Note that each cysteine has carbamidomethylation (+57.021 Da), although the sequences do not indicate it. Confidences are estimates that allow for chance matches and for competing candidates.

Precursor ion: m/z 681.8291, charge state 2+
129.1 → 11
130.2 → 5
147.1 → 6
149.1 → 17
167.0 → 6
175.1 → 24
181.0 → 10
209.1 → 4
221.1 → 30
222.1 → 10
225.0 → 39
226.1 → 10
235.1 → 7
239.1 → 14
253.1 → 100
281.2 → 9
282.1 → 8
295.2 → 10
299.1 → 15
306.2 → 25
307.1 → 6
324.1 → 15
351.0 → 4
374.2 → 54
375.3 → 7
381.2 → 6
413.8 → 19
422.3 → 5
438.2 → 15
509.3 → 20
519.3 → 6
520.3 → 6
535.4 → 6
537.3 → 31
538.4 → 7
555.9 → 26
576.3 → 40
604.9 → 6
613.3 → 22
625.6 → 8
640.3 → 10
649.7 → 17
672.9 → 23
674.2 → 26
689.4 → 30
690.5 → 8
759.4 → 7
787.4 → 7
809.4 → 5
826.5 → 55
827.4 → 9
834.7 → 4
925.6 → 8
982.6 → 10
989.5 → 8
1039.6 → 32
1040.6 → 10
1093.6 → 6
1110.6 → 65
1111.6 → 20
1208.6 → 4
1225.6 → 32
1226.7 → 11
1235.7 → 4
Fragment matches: {"175.1": "y1", "374.2": "y3", "576.3": "y5", "689.4": "y6", "826.5": "y7", "413.8": "y7++", "925.6": "y8", "982.6": "y9", "1039.6": "y10", "1110.6": "y11", "555.9": "y11++", "1225.6": "y12", "613.3": "y12++", "253.1": "b2", "324.1": "b3", "381.2": "b4", "438.2": "b5", "537.3": "b6", "674.2": "b7", "787.4": "b8", "989.5": "b10", "809.4": "y7-NH3", "1093.6": "y11-NH3", "1208.6": "y12-NH3", "235.1": "b2-H2O", "306.2": "b3-H2O", "519.3": "b6-H2O", "225.0": "a2", "509.3": "a6", "759.4": "a8", "672.9": "precursor-H2O++", "375.3": "y3 13C", "538.4": "b6 13C", "690.5": "y6 13C", "827.4": "y7 13C", "1040.6": "y10 13C", "1111.6": "y11 13C", "1226.7": "y12 13C"}
Hits: {"HDAGGVHISDAQR": "99%"}
Modifications: none
Calculated mass: 1361.6436 Da
Explained intensity: 78%
Cleavages seen: 10 of 12
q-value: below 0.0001
Observed mass: 1361.644 Da

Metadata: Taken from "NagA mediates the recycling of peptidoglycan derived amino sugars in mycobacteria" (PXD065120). Organism of origin: Mycolicibacterium smegmatis. The proteins were cleaved with trypsin. Spectra were acquired on Orbitrap Fusion. Fragments were measured at unit resolution, so match them within 0.5 m/z.